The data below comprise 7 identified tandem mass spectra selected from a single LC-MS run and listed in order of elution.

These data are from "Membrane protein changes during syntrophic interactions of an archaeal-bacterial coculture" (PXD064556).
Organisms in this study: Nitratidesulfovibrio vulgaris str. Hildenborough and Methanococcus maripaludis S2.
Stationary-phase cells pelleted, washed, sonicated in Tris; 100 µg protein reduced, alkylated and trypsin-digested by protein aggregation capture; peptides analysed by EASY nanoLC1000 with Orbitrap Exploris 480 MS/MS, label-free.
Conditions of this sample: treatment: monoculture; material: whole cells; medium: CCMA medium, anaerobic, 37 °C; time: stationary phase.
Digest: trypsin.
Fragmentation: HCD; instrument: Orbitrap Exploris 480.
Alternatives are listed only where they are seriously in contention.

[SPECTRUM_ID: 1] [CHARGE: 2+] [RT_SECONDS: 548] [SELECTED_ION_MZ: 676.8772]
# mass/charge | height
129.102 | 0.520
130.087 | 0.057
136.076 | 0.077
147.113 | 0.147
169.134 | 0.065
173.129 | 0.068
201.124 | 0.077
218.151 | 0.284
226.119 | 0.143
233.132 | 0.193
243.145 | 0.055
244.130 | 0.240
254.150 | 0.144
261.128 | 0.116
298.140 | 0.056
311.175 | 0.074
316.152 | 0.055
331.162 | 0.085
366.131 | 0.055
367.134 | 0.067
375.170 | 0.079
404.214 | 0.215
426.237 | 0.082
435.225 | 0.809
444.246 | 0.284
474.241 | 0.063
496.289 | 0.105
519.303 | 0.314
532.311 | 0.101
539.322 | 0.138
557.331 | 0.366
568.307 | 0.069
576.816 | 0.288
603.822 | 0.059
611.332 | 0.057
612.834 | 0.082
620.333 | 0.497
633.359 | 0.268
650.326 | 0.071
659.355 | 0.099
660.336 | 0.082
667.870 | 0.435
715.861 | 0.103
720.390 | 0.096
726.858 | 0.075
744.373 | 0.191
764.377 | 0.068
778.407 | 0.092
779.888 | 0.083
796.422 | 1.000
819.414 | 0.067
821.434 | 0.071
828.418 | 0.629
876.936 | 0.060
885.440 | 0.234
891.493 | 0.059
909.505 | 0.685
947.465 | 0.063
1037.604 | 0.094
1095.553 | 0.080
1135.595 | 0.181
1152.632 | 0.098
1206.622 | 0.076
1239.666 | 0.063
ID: LSDKIYTKGEAK (prob. 99%)
Modified residues: none
Monoisotopic mass: 1351.7347 Da
Share of listed intensity explained: 65%
Precursor neutral mass: 1351.740 Da
Explained peaks: y7 = 796.422 | y8 = 909.505 | y1-18 = 129.102 | y11(2+) = 620.333 | parent-18(2+) = 667.870 | b5 = 557.331 | y9(2+) = 519.303 | y10(2+) = 576.816 | y2 = 218.151 | b4 = 444.246 | y6 = 633.359 | internal-DK = 244.130 | y4 = 404.214 | b10 = 1135.595 | y1 = 147.113 | b5-18 = 539.322 | y5 = 532.311 | y10 = 1152.632 | b6 = 720.390 | y9 = 1037.604 | y7-18 = 778.407 | internal-SDK = 331.162 | b4-18 = 426.237 | imm(Y) = 136.076 | b2 = 201.124 | b11 = 1206.622 | b7 = 821.434 | b10(2+) = 568.307 | a2 = 173.129 | y11 = 1239.666 | b11(2+) = 603.822 | y8-18 = 891.493 | y11-18(2+) = 611.332 | y1-17 = 130.087 | b3-18 = 298.140 | b3 = 316.152

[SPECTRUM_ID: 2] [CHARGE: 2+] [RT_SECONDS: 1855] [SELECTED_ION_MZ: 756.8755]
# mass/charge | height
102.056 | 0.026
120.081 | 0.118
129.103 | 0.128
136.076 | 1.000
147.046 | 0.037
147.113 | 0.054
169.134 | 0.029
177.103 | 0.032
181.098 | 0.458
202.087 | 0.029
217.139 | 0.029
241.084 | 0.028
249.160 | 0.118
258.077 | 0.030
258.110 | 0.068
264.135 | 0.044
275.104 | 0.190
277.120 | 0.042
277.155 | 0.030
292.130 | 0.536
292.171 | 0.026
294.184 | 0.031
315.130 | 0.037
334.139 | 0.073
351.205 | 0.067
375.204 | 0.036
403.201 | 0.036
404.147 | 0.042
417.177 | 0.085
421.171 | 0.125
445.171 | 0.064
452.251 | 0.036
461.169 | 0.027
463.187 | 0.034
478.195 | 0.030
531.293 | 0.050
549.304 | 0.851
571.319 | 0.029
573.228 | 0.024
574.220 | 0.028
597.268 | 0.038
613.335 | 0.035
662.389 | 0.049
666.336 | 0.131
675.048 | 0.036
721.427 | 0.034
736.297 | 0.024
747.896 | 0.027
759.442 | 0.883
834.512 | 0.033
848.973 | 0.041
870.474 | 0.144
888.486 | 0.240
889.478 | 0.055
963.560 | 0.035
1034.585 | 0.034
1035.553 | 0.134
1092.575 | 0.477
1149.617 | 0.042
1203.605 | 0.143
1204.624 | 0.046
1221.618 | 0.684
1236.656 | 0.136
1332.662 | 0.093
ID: YQEGFEPLPTGFK (prob. 99%)
Modified residues: none
Monoisotopic mass: 1511.7296 Da
Share of listed intensity explained: 80%
Precursor neutral mass: 1511.736 Da
Explained peaks: imm(Y) = 136.076 | y7 = 759.442 | y5 = 549.304 | y11 = 1221.618 | b2 = 292.130 | y10 = 1092.575 | y8 = 888.486 | b2-17 = 275.104 | y8-18 = 870.474 | y11-18 = 1203.605 | y9 = 1035.553 | y12-18(2+) = 666.336 | y1-18 = 129.103 | b3 = 421.171 | imm(F) = 120.081 | y12-17 = 1332.662 | internal-EGF = 334.139 | internal-QE = 258.110 | y3 = 351.205 | y1 = 147.113 | y5-18 = 531.293 | y6 = 662.389 | a2 = 264.135 | internal-FE = 277.120 | b3-17 = 404.147 | internal-QEG = 315.130 | y4 = 452.251 | internal-PTGF = 403.201 | internal-PLPTGF = 613.335 | internal-EGFE = 463.187 | y2 = 294.184 | y2-17 = 277.155 | b4 = 478.195 | b4-17 = 461.169 | imm(E) = 102.056 | b6-18 = 736.297
Apparently also in the isolation window: LYSDAEIEGFLKK (2+), giving y6 = 721.427 | y7 = 834.512 | y9 = 1034.585 | y10 = 1149.617 | y11 = 1236.656

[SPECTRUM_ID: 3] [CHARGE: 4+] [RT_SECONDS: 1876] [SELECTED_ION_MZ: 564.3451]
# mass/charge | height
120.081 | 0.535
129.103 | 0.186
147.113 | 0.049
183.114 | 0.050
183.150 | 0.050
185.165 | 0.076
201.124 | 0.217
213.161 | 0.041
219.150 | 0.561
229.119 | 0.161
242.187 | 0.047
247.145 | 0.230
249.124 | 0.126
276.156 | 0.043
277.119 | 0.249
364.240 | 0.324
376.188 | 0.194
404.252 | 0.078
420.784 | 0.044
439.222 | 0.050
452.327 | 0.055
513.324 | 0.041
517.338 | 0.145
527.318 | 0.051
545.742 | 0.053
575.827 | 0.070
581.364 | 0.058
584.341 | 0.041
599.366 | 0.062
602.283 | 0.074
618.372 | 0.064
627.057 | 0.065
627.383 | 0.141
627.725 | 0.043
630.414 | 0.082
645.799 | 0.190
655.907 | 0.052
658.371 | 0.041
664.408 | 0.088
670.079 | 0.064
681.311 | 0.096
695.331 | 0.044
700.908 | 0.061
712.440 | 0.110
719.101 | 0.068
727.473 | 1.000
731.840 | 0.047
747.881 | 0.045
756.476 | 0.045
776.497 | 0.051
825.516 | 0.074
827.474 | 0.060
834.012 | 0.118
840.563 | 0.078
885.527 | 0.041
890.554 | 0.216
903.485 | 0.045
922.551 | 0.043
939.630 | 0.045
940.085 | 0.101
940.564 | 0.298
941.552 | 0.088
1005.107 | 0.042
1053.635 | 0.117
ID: VFEVLDLKGGKEVIPILKEK (prob. 99%)
Modified residues: none
Monoisotopic mass: 2253.3348 Da
Share of listed intensity explained: 70%
Precursor neutral mass: 2253.351 Da
Explained peaks: y6 = 727.473 | a2 = 219.150 | imm(F) = 120.081 | y6(2+) = 364.240 | internal-FE = 277.119 | b2 = 247.145 | internal-EV-28 = 201.124 | y16(2+) = 890.554 | b3 = 376.188 | y1-18 = 129.103 | internal-EV = 229.119 | y4 = 517.338 | internal-FE-28 = 249.124 | y15(2+) = 834.012 | y17(2+) = 940.085 | y5 = 630.414 | y7 = 840.563 | y3 = 404.252 | internal-VL-28 = 185.165 | y19(3+) = 719.101 | y17(3+) = 627.057 | y18(3+) = 670.079 | internal-PILKE = 581.364 | internal-PILK = 452.327 | y12(2+) = 655.907 | y14(2+) = 776.497 | y1 = 147.113 | internal-LK = 242.187 | y8 = 939.630 | y7(2+) = 420.784 | y2 = 276.156 | b12(2+) = 658.371 | internal-VL = 213.161

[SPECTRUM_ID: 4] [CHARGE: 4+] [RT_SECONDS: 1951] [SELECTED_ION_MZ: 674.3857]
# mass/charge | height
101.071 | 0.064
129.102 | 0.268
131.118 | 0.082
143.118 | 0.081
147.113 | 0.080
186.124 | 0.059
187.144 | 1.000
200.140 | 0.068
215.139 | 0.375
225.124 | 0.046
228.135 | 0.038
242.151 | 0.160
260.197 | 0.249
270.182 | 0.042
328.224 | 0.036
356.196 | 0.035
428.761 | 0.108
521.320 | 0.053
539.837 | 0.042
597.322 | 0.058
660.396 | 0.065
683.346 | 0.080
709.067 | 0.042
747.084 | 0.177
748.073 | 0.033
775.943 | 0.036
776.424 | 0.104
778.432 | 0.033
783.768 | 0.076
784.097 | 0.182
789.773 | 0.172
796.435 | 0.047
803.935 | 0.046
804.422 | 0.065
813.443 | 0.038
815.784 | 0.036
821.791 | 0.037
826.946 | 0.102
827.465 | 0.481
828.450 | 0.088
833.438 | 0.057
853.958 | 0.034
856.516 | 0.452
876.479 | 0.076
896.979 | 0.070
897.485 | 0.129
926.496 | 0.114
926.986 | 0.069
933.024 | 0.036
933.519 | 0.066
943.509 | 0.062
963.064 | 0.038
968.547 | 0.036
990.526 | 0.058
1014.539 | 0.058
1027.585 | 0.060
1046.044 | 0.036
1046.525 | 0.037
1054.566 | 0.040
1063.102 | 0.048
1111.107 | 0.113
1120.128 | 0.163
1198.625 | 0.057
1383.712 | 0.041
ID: TILQNAETIRLVGEDGKPVSVVDLK (prob. 99%)
Modified residues: none
Monoisotopic mass: 2693.4963 Da
Share of listed intensity explained: 64%
Precursor neutral mass: 2693.514 Da
Explained peaks: a2 = 187.144 | y23(3+) = 827.465 | y8 = 856.516 | b2 = 215.139 | y1-18 = 129.102 | y2 = 260.197 | y21(3+) = 747.084 | y22(3+) = 789.773 | y21(2+) = 1120.128 | internal-LQ = 242.151 | b21(2+) = 1111.107 | y8(2+) = 428.761 | y1 = 147.113 | y6 = 660.396 | imm(Q) = 101.071 | y19(2+) = 1027.585 | internal-GK = 186.124 | internal-PVSVVD = 597.322 | y10(2+) = 521.320 | y20(2+) = 1063.102 | internal-LVG = 270.182 | y20(3+) = 709.067 | y18(2+) = 963.064 | b3 = 328.224 | internal-LQN = 356.196

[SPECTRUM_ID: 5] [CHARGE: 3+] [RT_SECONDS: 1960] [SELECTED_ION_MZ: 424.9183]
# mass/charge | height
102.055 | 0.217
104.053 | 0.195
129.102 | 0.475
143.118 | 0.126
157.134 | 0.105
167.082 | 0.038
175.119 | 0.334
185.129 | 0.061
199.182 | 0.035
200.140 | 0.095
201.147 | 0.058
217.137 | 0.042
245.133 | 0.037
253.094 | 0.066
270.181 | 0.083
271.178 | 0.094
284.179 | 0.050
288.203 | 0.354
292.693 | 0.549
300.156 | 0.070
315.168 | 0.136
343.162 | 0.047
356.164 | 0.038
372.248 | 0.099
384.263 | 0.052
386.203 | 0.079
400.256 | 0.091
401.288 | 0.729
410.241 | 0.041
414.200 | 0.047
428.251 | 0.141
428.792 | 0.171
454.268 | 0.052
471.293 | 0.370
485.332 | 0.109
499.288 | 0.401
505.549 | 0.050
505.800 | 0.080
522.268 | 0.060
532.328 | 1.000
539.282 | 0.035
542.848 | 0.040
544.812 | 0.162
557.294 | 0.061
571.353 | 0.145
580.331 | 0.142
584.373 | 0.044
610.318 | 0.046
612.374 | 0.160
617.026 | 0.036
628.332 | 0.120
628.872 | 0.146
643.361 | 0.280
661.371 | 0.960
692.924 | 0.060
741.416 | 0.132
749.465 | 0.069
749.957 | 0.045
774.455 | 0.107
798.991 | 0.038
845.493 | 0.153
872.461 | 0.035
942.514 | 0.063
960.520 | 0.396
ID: IAKDAIEMLLR (prob. 99%)
Modified residues: none
Monoisotopic mass: 1271.7271 Da
Share of listed intensity explained: 70%
Precursor neutral mass: 1271.733 Da
Explained peaks: y4 = 532.328 | y5 = 661.371 | y3 = 401.288 | b5 = 499.288 | y8 = 960.520 | a5 = 471.293 | y2 = 288.203 | y1 = 175.119 | y5-18 = 643.361 | imm(E) = 102.055 | imm(M) = 104.053 | y9(2+) = 544.812 | b6 = 612.374 | y7 = 845.493 | y10(2+) = 580.331 | b4 = 428.251 | internal-AKD = 315.168 | b7 = 741.416 | y6 = 774.455 | a2 = 157.134 | internal-AK = 200.140 | y2-17 = 271.178 | a4 = 400.256 | internal-AKDA = 386.203 | internal-DAI = 300.156 | y8-18 = 942.514 | b2 = 185.129 | y3(2+) = 201.147 | y3-17 = 384.263 | internal-ML-28 = 217.137 | b4-18 = 410.241 | internal-ML = 245.133 | b8 = 872.461

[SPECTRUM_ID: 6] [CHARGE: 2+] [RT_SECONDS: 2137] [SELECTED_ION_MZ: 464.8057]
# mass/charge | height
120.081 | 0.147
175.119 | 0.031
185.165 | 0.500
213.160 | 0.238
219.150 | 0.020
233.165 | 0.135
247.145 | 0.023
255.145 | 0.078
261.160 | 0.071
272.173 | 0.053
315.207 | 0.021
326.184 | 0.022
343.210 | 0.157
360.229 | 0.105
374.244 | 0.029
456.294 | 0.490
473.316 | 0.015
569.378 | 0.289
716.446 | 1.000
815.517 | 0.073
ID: LVFLLAPR (prob. 99%)
Modified residues: none
Monoisotopic mass: 927.5906 Da
Share of listed intensity explained: 99%
Precursor neutral mass: 927.597 Da
Explained peaks: y6 = 716.446 | a2 = 185.165 | y4 = 456.294 | y5 = 569.378 | b2 = 213.160 | y3 = 343.210 | imm(F) = 120.081 | internal-FL-28 = 233.165 | b3 = 360.229 | y2-17 = 255.145 | y7 = 815.517 | internal-FL = 261.160 | y2 = 272.173 | y1 = 175.119 | internal-FLL = 374.244 | internal-VF = 247.145 | y3-17 = 326.184 | internal-VF-28 = 219.150 | b4 = 473.316

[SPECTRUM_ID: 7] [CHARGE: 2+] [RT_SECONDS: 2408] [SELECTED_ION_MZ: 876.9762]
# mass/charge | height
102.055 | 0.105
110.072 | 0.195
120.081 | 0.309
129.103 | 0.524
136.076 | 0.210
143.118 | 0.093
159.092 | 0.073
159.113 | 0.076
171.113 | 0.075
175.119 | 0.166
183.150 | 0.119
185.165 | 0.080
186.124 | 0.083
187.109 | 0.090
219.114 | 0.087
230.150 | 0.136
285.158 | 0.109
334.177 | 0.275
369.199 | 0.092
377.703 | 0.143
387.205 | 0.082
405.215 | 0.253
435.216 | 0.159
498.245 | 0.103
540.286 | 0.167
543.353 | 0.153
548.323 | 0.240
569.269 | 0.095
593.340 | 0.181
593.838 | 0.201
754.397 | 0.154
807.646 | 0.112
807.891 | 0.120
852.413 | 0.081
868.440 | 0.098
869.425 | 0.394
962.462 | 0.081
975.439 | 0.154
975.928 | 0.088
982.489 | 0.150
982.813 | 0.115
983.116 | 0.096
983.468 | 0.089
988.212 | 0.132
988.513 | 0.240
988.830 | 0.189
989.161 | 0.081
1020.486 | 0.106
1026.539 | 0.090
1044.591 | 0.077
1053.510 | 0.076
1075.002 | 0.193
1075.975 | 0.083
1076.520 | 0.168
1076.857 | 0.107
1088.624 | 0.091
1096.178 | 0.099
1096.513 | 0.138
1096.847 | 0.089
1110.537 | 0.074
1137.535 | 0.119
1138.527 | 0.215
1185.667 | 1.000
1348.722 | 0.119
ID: SVFAYPGEQILPIYR (prob. 99%)
Modified residues: none
Monoisotopic mass: 1751.9247 Da
Share of listed intensity explained: 34%
Precursor neutral mass: 1751.938 Da
Explained peaks: y10 = 1185.667 | imm(F) = 120.081 | b3 = 334.177 | b4 = 405.215 | y4 = 548.323 | imm(Y) = 136.076 | y10(2+) 13C = 593.838 | y10(2+) = 593.340 | y1 = 175.119 | y11 = 1348.722 | imm(E) = 102.055 | y9 = 1088.624 | b2 = 187.109 | b4-18 = 387.205 | a2 = 159.113
Apparently also in the isolation window: QPGEDYKTVHPPLEEMDFVEDYARDLVEPLNGAKEGHR (5+), giving y3 = 369.199 | y4 = 498.245 | y7 = 754.397 | y8 = 868.440